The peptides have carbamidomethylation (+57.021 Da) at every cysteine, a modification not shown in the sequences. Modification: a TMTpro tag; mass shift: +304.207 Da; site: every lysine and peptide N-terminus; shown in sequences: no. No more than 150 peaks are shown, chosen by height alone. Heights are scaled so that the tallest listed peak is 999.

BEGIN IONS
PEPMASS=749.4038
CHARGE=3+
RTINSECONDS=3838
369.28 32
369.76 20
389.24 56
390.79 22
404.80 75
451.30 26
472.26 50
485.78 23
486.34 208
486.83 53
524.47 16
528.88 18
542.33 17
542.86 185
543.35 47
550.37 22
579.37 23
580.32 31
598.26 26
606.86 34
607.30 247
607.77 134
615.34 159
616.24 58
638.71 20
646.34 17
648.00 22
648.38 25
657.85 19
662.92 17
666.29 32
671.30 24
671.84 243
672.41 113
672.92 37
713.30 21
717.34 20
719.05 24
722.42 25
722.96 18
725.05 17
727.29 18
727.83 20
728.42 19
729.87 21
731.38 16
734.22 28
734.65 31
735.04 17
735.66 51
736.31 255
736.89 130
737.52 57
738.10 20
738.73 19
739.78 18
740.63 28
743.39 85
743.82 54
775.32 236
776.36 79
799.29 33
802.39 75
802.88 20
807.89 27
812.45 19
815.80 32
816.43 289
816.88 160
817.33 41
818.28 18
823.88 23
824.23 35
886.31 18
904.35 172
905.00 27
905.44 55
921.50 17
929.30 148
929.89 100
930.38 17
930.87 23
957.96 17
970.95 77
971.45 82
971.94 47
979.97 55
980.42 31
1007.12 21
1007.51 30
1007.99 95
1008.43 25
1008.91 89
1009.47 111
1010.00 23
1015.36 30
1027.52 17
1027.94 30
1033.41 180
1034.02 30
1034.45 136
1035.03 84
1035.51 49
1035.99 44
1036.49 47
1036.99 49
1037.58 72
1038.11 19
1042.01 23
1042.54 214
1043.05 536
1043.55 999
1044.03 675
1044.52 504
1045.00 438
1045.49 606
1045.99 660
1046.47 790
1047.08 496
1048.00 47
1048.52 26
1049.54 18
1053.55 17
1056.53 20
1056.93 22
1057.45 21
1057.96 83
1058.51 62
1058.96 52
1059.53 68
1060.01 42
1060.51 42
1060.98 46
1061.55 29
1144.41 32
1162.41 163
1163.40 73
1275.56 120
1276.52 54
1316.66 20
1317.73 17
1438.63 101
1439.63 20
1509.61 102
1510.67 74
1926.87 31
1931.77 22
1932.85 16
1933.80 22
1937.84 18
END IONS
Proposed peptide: KAYLEEECPETLR
Probability: 0.99
Modified residues: only the fixed ones | Elemental formula: C86[13C]14H162N20[15N]4O31S | Explained intensity: 25% | Bonds covered: 10 of 12 | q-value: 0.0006 | Neutral mass: 2245.190 Da
Fragment matches: 389.24 y3, 486.34 b3^2, 542.86 b4^2, 598.26 y5-17, 607.30 b5^2, 615.34 y5, 616.24 y5 iso1, 671.84 b6^2, 736.31 b7^2, 743.39 precursor-18^3, 775.32 y6, 776.36 y6 iso1, 816.43 b8^2, 904.35 y7, 929.30 b10^2, 979.97 b11^2, 1015.36 y8-18, 1033.41 y8, 1144.41 y9-18, 1162.41 y9, 1163.40 y9 iso1, 1275.56 y10, 1276.52 y10 iso1, 1438.63 y11, 1439.63 y11 iso1, 1509.61 y12, 1510.67 y12 iso1

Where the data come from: Species: Macaca mulatta. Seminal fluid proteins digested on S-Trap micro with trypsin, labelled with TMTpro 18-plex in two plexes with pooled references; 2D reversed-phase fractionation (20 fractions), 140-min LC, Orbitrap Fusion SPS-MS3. Experimental condition: run type: fraction series; material: seminal fluid; mixed conditions: pre-THC, moderate THC, heavy THC and post-discontinuation samples plus pooled reference. The enzyme used for digestion was trypsin. Measurements were performed with Orbitrap Fusion as the instrument. Fragments were measured at unit resolution, so match them within 0.5 m/z.